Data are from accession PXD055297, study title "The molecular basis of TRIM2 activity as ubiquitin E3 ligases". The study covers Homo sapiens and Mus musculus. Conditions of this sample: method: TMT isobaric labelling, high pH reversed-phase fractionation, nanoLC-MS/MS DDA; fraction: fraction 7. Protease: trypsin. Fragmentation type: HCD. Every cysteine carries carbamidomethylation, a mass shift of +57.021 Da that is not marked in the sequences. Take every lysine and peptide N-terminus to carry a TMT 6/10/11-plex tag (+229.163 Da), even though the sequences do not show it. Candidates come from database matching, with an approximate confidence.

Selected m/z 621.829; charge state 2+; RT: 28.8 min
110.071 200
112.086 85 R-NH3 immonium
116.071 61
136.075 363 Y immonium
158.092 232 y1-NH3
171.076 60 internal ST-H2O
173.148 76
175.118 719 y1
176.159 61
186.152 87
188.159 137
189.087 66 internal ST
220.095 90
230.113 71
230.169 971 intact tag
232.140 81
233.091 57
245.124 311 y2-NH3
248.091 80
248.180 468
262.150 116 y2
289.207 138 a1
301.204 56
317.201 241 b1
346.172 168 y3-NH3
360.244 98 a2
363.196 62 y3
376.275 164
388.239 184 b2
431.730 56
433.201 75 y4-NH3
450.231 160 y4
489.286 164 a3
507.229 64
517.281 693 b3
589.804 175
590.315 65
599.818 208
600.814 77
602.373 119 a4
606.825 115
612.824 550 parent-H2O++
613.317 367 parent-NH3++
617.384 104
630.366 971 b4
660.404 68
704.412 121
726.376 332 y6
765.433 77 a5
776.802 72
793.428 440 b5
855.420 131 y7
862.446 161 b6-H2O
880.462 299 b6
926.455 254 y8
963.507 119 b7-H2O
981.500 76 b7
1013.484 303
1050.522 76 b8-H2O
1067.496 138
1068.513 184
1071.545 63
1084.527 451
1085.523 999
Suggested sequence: SAELYSTSR [0.99]
Monoisotopic mass: 1241.6455 Da
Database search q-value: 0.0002
Protein match: Centrosomal protein of 170 kDa protein B (Cep170b, Q80U49)
Location: 1186-1194
Protein's organism: Mus musculus
Stretches of unproven order: none